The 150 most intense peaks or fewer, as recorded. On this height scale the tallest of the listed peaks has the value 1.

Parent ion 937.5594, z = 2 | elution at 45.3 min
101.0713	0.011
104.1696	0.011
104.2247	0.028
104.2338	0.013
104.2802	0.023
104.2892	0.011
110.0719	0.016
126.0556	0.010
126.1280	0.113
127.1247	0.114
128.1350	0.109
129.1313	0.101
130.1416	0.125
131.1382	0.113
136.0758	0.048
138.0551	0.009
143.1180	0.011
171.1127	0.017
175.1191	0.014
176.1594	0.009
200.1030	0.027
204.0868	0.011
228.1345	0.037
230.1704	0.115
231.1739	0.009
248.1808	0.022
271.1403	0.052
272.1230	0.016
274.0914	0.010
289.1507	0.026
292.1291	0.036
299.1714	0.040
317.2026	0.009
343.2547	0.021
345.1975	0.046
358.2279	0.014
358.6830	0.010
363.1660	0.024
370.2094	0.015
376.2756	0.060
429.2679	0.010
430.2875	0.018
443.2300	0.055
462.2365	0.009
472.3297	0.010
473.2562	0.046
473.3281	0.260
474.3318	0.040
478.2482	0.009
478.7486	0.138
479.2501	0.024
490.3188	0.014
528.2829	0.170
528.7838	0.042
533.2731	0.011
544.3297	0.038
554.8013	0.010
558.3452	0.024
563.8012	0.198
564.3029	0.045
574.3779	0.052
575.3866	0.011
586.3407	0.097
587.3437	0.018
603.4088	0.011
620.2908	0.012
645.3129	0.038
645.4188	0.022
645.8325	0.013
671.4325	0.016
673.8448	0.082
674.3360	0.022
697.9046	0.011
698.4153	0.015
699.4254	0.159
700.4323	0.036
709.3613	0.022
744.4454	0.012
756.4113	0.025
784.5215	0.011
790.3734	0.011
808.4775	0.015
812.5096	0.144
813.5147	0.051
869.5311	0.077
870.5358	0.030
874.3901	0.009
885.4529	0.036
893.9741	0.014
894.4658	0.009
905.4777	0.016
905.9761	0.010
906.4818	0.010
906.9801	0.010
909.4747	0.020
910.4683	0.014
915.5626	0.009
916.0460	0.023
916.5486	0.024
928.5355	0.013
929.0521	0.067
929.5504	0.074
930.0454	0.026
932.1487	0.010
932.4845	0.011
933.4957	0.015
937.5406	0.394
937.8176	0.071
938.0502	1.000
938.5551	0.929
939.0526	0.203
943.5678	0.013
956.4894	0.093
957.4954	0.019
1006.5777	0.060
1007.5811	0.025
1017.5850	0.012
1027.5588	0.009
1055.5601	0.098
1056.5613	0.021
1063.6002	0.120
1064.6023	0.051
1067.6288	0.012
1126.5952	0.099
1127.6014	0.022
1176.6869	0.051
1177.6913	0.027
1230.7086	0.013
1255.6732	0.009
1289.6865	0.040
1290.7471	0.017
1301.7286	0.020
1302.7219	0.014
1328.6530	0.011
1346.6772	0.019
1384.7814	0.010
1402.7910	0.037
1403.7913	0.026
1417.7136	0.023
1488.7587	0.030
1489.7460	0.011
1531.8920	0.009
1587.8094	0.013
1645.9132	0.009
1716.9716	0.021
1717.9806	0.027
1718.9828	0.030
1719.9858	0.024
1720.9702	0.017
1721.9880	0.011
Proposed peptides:
- (+229.16)-LSSLNLTNQALNK(+229.16): 90%
Modified residues: a TMT 6/10/11-plex tag on the N-terminus and a TMT 6/10/11-plex tag on K13 | Chemical formula: C76[13C]8H146N20[15N]2O25 | Share of listed intensity explained: 14%
What each peak is: [(101.0713, "imm Q"), (126.1280, "reporter"), (127.1247, "reporter"), (128.1350, "reporter"), (129.1313, "reporter"), (130.1416, "reporter"), (131.1382, "reporter"), (230.1704, "whole tag"), (231.1739, "whole tag+i"), (343.2547, "b1"), (376.2756, "y1"), (430.2875, "b2"), (490.3188, "y2"), (603.4088, "y3"), (744.4454, "b5"), (929.0521, "parent-NH3²⁺"), (929.5504, "parent-NH3²⁺+i"), (930.0454, "parent-NH3²⁺+2i"), (1017.5850, "y7"), (1384.7814, "b11")]

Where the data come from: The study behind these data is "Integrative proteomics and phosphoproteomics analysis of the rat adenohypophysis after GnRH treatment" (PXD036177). Species of origin: Rattus norvegicus. The sample: material: adenohypophysis; multiplexed conditions: negative control and GnRH (gonadorelin) treated. Cleavage enzyme: trypsin. Data were collected with HCD fragmentation on Q Exactive HF.